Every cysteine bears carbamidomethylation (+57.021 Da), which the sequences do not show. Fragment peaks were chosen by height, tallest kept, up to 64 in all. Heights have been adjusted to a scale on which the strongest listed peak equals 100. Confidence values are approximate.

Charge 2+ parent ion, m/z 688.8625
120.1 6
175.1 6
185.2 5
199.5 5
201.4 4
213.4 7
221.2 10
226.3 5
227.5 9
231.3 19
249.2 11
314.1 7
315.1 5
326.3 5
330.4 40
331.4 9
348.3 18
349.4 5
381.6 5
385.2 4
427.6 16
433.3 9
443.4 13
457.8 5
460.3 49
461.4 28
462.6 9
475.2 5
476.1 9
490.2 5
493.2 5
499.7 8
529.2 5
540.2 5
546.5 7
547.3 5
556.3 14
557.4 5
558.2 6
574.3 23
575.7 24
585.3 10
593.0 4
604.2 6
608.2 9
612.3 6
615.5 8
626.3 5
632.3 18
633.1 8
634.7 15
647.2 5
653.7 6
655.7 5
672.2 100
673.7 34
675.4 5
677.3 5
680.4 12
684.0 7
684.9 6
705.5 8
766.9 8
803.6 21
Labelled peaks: 175.1 (y1 +R), 460.3 (y4 +GPM), 672.2 (y6 +PN(deam)), 803.6 (y7 +M), 615.5 (y11^2), 249.2 (b2 +FT), 348.3 (b3 +V), 574.3 (b5 +LL), 705.5 (b6 +M), 558.2 (y5-NH3), 231.3 (b2-H2O), 330.4 (b3-H2O), 221.2 (a2), 433.3 (a4), 546.5 (a5), 443.4 (b4-H2O or y4-NH3)
Candidate peptides:
- FTVLLMPN(deam)GPMR (0.90)
Theoretical neutral mass: 1375.6992 Da
Mass error: +8.2 ppm
Explained intensity: 46%

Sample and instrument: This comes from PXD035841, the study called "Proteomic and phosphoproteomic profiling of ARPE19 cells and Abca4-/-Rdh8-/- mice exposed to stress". The study covers Homo sapiens and Mus musculus. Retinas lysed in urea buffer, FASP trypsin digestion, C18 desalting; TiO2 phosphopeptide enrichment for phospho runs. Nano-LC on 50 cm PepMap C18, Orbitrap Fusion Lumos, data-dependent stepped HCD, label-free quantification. Conditions of this sample: genotype: Abca4-/-Rdh8-/- double knockout; material: retina. Enzymatic digestion was performed using trypsin. Spectra were recorded on Orbitrap Fusion Lumos using HCD fragmentation. MS2 resolution: low (0.5 m/z tolerance).